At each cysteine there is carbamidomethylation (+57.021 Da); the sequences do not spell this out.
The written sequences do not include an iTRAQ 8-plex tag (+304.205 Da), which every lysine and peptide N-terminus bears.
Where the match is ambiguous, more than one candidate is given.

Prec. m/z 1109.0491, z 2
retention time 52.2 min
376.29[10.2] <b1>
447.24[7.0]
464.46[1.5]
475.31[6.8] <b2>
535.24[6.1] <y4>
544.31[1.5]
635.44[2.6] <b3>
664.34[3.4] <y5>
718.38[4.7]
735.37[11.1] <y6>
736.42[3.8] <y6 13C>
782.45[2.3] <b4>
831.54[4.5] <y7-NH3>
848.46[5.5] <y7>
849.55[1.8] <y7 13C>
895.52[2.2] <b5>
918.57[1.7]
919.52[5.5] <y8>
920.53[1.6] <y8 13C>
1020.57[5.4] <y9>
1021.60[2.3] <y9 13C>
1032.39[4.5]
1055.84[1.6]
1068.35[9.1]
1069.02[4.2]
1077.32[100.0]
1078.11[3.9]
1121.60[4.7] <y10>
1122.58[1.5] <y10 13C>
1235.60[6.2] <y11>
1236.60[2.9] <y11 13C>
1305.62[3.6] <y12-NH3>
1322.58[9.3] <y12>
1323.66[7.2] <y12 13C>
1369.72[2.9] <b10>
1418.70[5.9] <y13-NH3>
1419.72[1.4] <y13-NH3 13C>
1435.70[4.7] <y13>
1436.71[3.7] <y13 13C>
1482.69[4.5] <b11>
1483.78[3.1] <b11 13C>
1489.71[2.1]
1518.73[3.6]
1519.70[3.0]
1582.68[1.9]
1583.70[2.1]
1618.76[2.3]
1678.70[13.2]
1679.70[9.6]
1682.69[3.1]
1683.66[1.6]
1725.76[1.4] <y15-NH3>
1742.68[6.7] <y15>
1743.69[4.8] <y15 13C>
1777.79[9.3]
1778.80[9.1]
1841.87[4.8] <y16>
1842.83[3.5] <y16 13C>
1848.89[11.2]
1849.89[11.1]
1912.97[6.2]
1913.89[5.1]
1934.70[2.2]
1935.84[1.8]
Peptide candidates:
#1 AVCM[+15.9949]LSNTTAIAEAW[+31.9898]AR (85%)
Modified residues: oxidation on M4 and dioxidation on W15 | Chemical formula: C86[13C]7H153N26[15N]O31S2 | Monoisotopic mass: 2216.0872 Da | Mass error: -1.6 ppm | Matched intensity: 40% | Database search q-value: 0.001 | Stretches of unproven order: A14-R17

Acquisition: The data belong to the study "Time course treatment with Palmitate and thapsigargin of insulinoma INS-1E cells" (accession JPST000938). The sample material stems from Rattus rattus. Sample details: material: INS-1E insulinoma cells; strain: INS-1E. Peptides were produced with trypsin as the protease. Note that the data were acquired on LTQ Orbitrap Velos with CID fragmentation. Low-resolution MS/MS; allow 0.5 m/z on fragment masses.